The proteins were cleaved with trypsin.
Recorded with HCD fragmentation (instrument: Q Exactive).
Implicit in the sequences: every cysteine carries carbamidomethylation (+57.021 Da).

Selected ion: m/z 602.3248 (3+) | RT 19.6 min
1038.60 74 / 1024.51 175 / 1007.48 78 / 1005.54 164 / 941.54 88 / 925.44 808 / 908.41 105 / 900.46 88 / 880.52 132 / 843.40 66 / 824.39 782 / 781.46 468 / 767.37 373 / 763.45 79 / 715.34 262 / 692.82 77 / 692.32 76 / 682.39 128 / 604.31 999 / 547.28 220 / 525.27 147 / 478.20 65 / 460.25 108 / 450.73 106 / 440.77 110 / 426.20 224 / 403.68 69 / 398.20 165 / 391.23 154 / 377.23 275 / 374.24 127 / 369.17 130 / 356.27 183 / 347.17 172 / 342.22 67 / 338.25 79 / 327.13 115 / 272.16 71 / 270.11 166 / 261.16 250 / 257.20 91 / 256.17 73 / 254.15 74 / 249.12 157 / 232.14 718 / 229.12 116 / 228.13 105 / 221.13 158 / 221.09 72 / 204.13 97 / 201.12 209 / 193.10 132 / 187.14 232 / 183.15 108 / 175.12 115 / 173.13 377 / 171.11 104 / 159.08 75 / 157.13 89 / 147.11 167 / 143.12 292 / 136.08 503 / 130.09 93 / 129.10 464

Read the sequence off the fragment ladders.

The neutral mass of the precursor (m/z 602.3248, 3+) is 1803.953 Da.

Here is the y series, read from the C-terminus and starting from water plus a proton (19.018):
y1 175.12: +156.10 = R
y2 232.14: +57.02 = G
y3 347.17: +115.03 = D
y4 460.25: +113.08 = L/I
y5 547.28: +87.03 = S
y6 604.31: +57.03 = G
y7 767.37: +163.06 = Y
y8 824.39: +57.02 = G
y9 925.44: +101.05 = T
y10 1024.51: +99.07 = V
Step from the final y ion to the whole peptide (MH+): 780.45 = unidentified residues

b ladder, read from the N-terminal end, beginning with a proton (1.007):
b2 257.20: +256.19 = a mass that would fit K + K
b3 356.27: +99.07 = V
b? 682.39: +326.12 = a mass that would fit Y + Y
b? 781.46: +99.07 = V
b? 880.52: +99.06 = V
b? 1038.60: +158.08 = a gap (could be A + S, or G + T, in either order)

Reading, N- to C-terminus: (256.19 Da)V(326.12 Da)VVTGYGSLDGR (unresolved stretches are given as masses). L = Leu or Ile.

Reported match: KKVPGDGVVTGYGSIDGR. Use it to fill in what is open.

Gap 256.19 -> KK (256.190)
Gap 326.12 -> PGDG (326.123)
Whole peptide: calculated 1803.948 Da, measured 1803.953.

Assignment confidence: 99%
Fragment matches: 129.10 (b(2)²⁺), 136.08 (Imm-Y), 159.08 (internal-TG), 173.13 (internal-VT-CO), 175.12 (y(1)), 193.10 (internal-GY-CO), 201.12 (internal-VT), 221.09 (internal-GY), 229.12 (internal-ID), 232.14 (y(2)), 254.15 (internal-VPG), 256.17 (internal-GVV), 257.20 (b(2)), 270.11 (internal-PGD), 327.13 (internal-PGDG), 338.25 (b(3)-H2O), 347.17 (y(3)), 356.27 (b(3)), 391.23 (b(8)²⁺), 426.20 (internal-PGDGV), 440.77 (b(9)²⁺), 460.25 (y(4)), 525.27 (internal-PGDGVV), 547.28 (y(5)), 604.31 (y(6)), 682.39 (b(7)), 763.45 (b(8)-H2O), 767.37 (y(7)), 781.46 (b(8)), 824.39 (y(8)), 880.52 (b(9)), 908.41 (y(9)-NH3), 925.44 (y(9)), 1007.48 (y(10)-NH3), 1024.51 (y(10)), 1038.60 (b(11))